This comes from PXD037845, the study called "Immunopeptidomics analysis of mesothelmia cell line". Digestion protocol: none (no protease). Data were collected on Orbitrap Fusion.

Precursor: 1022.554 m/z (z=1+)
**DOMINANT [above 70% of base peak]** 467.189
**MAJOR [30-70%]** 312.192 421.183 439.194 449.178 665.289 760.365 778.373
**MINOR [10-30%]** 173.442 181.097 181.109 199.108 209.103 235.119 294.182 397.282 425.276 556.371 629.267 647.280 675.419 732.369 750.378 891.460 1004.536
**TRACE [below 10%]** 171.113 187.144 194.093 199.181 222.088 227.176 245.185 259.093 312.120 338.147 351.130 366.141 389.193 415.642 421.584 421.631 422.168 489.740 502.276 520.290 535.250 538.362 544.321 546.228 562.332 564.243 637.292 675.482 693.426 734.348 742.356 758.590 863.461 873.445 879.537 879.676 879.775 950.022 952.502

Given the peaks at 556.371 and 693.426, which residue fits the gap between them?
A residue mass of 137.059, that of histidine (H), matches the observed gap of 137.055.

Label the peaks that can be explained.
{"245.185": "y2 +II", "556.371": "y5 +PTL", "693.426": "y6 +H", "259.093": "b2 +EE", "467.189": "b4 +AH", "564.243": "b5 +P", "665.289": "b6 +T", "778.373": "b7 +L", "891.460": "b8 +I", "227.176": "y2-H2O", "538.362": "y5-H2O", "675.419": "y6-H2O", "449.178": "b4-H2O", "546.228": "b5-H2O", "647.280": "b6-H2O", "760.365": "b7-H2O", "873.445": "b8-H2O", "439.194": "a4", "637.292": "a6", "750.378": "a7", "863.461": "a8", "1004.536": "parent-H2O", "171.113": "int(PT-CO)", "181.097": "int(PT-H2O)", "181.109": "int(AH-CO)", "199.108": "int(PT)", "209.103": "int(AH)", "235.119": "int(HP)", "294.182": "int(PTL-H2O)", "312.192": "int(PTL)", "338.147": "int(EAH)", "425.276": "int(PTLI)"}

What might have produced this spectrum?
EEAHPTLII
ID confidence: very high
Competing matches: nothing close

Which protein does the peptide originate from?
Sorting nexin-7 (SNX7, Q9UNH6), residues 85 to 93.